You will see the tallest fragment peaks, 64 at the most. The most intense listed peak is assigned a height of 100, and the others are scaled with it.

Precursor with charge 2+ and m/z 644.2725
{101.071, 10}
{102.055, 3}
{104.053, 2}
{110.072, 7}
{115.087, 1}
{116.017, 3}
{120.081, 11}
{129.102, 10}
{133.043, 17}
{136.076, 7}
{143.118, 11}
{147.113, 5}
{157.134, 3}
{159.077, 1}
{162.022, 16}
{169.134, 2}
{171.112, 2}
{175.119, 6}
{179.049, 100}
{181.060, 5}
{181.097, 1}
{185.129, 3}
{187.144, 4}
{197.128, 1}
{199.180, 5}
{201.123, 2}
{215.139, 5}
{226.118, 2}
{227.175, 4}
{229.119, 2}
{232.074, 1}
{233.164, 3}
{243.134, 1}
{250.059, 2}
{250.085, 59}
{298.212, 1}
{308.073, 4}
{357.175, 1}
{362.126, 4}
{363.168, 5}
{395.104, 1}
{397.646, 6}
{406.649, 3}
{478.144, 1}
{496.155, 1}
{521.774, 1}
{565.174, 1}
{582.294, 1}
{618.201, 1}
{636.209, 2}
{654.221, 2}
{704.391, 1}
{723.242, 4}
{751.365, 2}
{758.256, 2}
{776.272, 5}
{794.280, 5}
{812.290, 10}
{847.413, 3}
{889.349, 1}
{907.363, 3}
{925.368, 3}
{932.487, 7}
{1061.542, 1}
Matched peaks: {"y1 +C(cam)": 179.049, "y2 +A": 250.085, "y3 +L": 363.168, "b2 +C(cam)M(ox)": 308.073, "b3 +S": 395.104, "b4 +T": 496.155, "b6 +SA": 654.221, "b8 +SA": 812.290, "b9 +L": 925.368, "y2-H2O": 232.074, "b4-H2O": 478.144, "b5-H2O": 565.174, "b6-H2O": 636.209, "b7-H2O": 723.242, "b8-H2O": 794.280, "b9-H2O": 907.363, "a1": 133.043, "int(AL-CO)": 157.134, "int(SA)": 159.077, "int(AL)": 185.129, "int(LL-CO)": 199.180, "int(LL)": 227.175, "int(ALL)": 298.212, "imm(M)": 104.053}
Proposed sequence: C(cam)M(ox)STSASALLAC(cam)
Chance of being right: 0.99
Other possibilities: none in contention
PTMs: carbamidomethylation on C1, oxidation on M2 and carbamidomethylation on C12 | Theoretical neutral mass: 1286.5305 Da | Intensity explained: 60% | Cleavages seen: 8 of 11 | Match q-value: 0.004 | Source protein: Talin rod domain-containing protein 1 (TLNRD1, Q9H1K6) | Precursor neutral mass: 1286.530 Da | Cleavage: one end was not made by the enzyme | Residues the ladder does not order: C1-M2, S5-A6, S7-A8

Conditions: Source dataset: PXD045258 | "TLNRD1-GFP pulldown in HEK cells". This sample is of Homo sapiens origin. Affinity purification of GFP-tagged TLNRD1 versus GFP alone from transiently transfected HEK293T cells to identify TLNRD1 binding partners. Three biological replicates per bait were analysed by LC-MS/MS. Sample details: strain: HEK293T; material: cell lysate; genotype: transient expression of GFP-TLNRD1; treatment: GFP-TLNRD1 bait; medium: DMEM with 10% fetal bovine serum; extract: GFP-Trap pulldown. Digestion was done with trypsin. Mass spectrometer Orbitrap Fusion Lumos, fragmentation HCD.